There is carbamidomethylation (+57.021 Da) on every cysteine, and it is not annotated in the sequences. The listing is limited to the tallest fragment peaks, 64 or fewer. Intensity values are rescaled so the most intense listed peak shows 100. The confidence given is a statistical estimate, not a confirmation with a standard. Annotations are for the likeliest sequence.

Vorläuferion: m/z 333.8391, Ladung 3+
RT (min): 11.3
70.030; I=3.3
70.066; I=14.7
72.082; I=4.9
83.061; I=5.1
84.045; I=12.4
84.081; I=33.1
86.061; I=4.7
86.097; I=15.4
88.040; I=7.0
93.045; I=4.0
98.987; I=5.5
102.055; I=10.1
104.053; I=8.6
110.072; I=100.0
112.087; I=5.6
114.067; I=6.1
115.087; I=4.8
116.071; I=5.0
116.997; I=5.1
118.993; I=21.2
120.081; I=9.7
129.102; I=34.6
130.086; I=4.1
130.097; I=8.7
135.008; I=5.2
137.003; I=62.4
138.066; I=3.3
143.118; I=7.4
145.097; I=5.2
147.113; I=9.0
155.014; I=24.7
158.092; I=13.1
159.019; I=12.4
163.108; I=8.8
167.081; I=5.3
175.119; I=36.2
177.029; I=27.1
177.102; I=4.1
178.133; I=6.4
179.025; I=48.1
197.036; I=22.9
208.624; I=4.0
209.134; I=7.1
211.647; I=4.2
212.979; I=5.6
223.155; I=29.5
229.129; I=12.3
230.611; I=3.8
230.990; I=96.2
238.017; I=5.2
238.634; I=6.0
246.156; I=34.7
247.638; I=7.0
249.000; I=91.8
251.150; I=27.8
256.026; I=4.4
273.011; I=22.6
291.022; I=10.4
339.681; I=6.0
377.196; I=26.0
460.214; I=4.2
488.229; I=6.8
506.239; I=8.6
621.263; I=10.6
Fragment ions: immonium E-H2O (84.045), immonium K-NH3 (84.081), immonium L/I (86.097), immonium D (88.040), immonium E (102.055), immonium M (104.053), immonium H (110.072), immonium R-NH3 (112.087), y1-NH3 (158.092), y1 (175.119), a2 (223.155), y2-NH3 (229.129), b4-H2O++ (238.634), y2 (246.156), b4++ (247.638), b2 (251.150), y3 (377.196), y4-H2O (488.229), y4 (506.239), y5 (621.263)
Sequence: HLKDEMAR, probability 99%
Mods: none | Error: -1.3 ppm | Intensity explained: 38% | Cleavages seen: 6 of 7 | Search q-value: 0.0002 | Neutral mass: 998.495 Da

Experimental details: The sample originates from Homo sapiens. Experimental condition: material: skin, forearm (sun-exposed). Proteins were proteolysed with trypsin. Mass spectrometer: LTQ Orbitrap Velos.